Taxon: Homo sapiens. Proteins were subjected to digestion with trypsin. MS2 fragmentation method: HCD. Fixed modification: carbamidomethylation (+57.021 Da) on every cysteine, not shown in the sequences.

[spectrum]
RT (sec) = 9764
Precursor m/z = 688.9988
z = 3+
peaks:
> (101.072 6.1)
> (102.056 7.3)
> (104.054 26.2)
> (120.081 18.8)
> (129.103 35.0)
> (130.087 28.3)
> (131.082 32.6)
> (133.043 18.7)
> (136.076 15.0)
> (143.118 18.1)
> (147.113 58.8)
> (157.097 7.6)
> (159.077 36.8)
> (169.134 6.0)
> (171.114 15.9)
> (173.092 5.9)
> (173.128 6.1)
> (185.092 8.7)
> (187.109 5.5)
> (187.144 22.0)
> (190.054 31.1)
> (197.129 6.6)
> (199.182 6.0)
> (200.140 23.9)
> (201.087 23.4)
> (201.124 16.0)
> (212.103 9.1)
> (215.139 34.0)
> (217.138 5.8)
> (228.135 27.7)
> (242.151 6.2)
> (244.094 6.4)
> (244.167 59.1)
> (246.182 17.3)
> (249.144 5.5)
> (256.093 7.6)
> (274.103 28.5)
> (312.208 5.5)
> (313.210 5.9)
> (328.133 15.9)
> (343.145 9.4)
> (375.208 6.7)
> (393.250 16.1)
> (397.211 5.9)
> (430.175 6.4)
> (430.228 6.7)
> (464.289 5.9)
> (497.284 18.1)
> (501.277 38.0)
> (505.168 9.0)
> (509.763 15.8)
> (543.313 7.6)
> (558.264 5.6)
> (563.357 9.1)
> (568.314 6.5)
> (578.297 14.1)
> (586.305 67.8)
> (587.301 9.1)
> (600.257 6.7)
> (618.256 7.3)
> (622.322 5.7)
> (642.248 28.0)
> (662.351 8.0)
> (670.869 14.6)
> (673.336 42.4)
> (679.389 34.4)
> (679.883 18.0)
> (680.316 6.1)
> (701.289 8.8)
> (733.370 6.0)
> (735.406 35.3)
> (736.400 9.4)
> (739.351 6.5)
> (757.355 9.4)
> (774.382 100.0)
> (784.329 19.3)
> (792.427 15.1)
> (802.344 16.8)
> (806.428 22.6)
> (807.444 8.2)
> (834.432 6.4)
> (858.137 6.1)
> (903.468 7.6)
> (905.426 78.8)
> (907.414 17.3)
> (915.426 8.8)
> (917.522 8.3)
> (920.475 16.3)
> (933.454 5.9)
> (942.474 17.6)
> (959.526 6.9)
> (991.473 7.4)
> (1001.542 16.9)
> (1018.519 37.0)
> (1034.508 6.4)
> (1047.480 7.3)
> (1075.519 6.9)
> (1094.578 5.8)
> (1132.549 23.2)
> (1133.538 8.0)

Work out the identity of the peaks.
147.113 (y1 +K), 244.167 (y2 +P), 375.208 (y3 +M), 586.305 (y5 +PN), 673.336 (y6 +S), 774.382 (y7 +T), 905.426 (y8 +M), 1018.519 (y9 +I), 509.763 (y9(2+)), 1132.549 (y10 +N), 159.077 (b2 +SA), 274.103 (b3 +D), 505.168 (b5 +AC), 618.256 (b6 +L), 1047.480 (b10), 129.103 (y1-H2O), 130.087 (y1-NH3), 757.355 (y7-NH3), 558.264 (y10-NH3(2+)), 256.093 (b3-H2O), 701.289 (b7-H2O), 802.344 (b8-H2O), 915.426 (b9-H2O), 131.082 (a2), 157.097 (SP-CO internal), 185.092 (SP internal), 187.144 (LT-CO internal), 197.129 (LT-H2O internal), 200.140 (IN-CO internal), 212.103 (PN internal), 215.139 (LT internal), 228.135 (IN internal), 343.145 (PNM internal), 430.175 (SPNM internal), 430.228 (TTIN internal), 104.054 (imm(M)), 133.043 (imm(C(cam)))

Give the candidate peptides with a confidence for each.
SADACLTTINIMTSPNMPK
Chance of being right: 99%

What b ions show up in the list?
b2, b3, b5, b6 and b10.

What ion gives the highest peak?
The peak at m/z 774.382 belongs to y7, i.e. the last 7 residues (TSPNMPK), charge 1+.